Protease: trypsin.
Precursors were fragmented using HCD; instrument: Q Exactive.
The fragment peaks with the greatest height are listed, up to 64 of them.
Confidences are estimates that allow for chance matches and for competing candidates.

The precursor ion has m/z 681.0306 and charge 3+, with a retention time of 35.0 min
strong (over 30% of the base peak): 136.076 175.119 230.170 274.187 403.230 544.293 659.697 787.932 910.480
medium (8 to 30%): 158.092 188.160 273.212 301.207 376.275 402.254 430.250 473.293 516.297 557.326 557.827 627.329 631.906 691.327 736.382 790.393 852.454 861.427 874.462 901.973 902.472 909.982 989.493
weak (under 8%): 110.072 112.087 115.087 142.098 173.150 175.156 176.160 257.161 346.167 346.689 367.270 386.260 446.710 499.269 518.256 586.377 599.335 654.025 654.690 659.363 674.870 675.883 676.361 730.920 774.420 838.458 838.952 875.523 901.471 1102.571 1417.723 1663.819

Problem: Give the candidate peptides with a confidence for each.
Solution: (tmt)-AENM(ox)YAQIK(tmt)DEVR
ID confidence: near certain

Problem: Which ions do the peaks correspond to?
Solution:
mz,ion
112.09,R-NH3 immonium
136.08,Y immonium
158.09,y1-NH3
175.12,y1
230.17,cleaved tag
257.16,y2-NH3
273.21,a1
274.19,y2
301.21,b1
402.25,a2
403.23,y3
430.25,b2
516.30,a3
518.26,y4
544.29,b3
586.38,IK(tmt)D internal
627.33,b4-CH4SO
659.70,precursor-CH4SO+++
675.88,y9++
691.33,b4
790.39,b5-CH4SO
861.43,b6-CH4SO
989.49,b7-CH4SO
1102.57,b8-CH4SO

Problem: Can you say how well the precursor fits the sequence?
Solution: By calculation the m/z is 681.0311, which means an error of -0.8 ppm.